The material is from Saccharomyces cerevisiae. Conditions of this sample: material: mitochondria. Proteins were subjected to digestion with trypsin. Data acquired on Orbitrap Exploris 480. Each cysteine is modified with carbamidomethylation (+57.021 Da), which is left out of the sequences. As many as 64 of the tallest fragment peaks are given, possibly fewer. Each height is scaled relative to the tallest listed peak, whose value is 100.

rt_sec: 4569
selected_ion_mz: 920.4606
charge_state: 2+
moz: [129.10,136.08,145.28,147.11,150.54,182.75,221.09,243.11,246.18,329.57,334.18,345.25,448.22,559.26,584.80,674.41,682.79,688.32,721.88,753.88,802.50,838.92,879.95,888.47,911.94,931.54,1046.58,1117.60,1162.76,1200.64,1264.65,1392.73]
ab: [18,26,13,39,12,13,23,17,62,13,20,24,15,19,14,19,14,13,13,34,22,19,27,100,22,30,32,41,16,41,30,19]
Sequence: YGLNQM(ox)ADEKESLVVK
Confidence in the match: confident, 99%
Competing matches: none found
PTMs: oxidation on M6
Precursor error: -1.0 ppm
Cleavages seen: 13 of 15
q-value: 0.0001
Measured neutral mass: 1838.907 Da
Order not fixed by the main ion series: E11-L13
Ion assignments: 147.11 -> y1; 246.18 -> y2; 345.25 -> y3; 674.41 -> y6; 802.50 -> y7; 931.54 -> y8; 1046.58 -> y9; 1117.60 -> y10; 1264.65 -> y11; 1392.73 -> y12; 753.88 -> y13++; 838.92 -> y15++; 221.09 -> b2; 334.18 -> b3; 448.22 -> b4; 129.10 -> y1-H2O; 1200.64 -> y11-CH4SO; 721.88 -> y13-CH4SO++; 559.26 -> b5-NH3; 682.79 -> b12-H2O++; 888.47 -> p-CH4SO++; 911.94 -> p-NH3++; 243.11 -> int NQ; 136.08 -> imm(Y)